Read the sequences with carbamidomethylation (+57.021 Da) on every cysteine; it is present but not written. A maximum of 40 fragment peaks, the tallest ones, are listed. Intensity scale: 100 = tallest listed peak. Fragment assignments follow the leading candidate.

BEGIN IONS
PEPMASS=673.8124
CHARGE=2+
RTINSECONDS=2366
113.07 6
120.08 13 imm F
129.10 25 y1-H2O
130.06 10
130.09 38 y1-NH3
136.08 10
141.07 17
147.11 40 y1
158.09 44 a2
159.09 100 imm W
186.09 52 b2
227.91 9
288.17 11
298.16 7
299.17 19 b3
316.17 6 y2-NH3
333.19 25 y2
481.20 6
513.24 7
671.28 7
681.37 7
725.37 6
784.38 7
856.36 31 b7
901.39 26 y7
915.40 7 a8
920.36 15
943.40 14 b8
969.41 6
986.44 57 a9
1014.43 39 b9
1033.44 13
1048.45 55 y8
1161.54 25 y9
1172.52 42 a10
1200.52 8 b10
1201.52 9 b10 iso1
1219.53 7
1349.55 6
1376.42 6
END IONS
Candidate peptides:
#1 NALFCLDSAWK plus a sodium ion in place of a proton (+21.982 Da), site not determined	fairly high, 90%

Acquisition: The sample originates from Homo sapiens. Conditions of this sample: strain: TC-71; material: extracellular vesicles from cell culture medium; health: Ewing sarcoma; medium: IMDM with 10% vesicle-depleted fetal bovine serum; time: 24 h conditioning; extract: RIPA lysate, tryptic digest. Proteins were cut into peptides with trypsin. These spectra were measured on Q Exactive.